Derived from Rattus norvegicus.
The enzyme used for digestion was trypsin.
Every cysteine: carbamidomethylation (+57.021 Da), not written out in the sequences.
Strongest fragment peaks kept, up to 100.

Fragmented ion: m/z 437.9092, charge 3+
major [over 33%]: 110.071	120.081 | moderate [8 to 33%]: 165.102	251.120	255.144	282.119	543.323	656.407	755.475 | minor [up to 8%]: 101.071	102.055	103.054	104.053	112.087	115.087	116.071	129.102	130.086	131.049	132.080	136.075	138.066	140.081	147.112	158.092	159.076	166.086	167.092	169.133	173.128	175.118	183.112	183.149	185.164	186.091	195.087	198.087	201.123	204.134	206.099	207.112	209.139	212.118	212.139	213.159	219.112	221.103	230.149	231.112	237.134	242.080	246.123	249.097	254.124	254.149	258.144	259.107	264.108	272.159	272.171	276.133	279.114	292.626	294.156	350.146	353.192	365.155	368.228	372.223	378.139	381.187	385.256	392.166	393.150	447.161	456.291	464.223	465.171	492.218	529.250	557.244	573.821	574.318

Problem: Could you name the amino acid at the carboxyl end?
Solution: R (arginine).

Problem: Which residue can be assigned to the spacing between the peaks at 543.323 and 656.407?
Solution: They sit 113.084 apart, and that matches leucine or isoleucine (L/I) (residue mass 113.084).

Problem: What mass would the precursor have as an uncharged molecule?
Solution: Neutral mass = 3 × (m/z − 1.00728) = 1310.706 Da.

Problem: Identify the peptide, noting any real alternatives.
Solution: FQSGHVLSALPR - 0.99

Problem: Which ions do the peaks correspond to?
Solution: [(101.071, "Q immonium"), (110.071, "H immonium"), (112.087, "R-NH3 immonium"), (120.081, "F immonium"), (158.092, "y1-NH3"), (159.076, "int(SA)"), (167.092, "int(GH-CO)"), (173.128, "int(LS-CO)"), (175.118, "y1"), (183.112, "int(LS-H2O)"), (185.164, "int(VL-CO)"), (195.087, "int(GH)"), (201.123, "int(LS)"), (209.139, "int(HV-CO)"), (213.159, "int(VL)"), (237.134, "int(HV)"), (254.149, "int(LSA-H2O)"), (255.144, "y2-NH3"), (259.107, "b2-NH3"), (264.108, "int(SGH-H2O)"), (272.159, "int(LSA)"), (272.171, "y2"), (276.133, "b2"), (282.119, "int(SGH)"), (294.156, "int(GHV)"), (368.228, "y3-NH3"), (381.187, "int(SGHV)"), (385.256, "y3"), (456.291, "y4"), (529.250, "a5"), (543.323, "y5"), (557.244, "b5"), (573.821, "y11-H2O++"), (574.318, "y11-NH3++"), (656.407, "y6"), (755.475, "y7")]

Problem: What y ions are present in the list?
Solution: y1, y2, y3, y4, y5, y6 and y7.

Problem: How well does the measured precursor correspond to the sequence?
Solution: Error -2.9 ppm vs. calculated m/z 437.9104.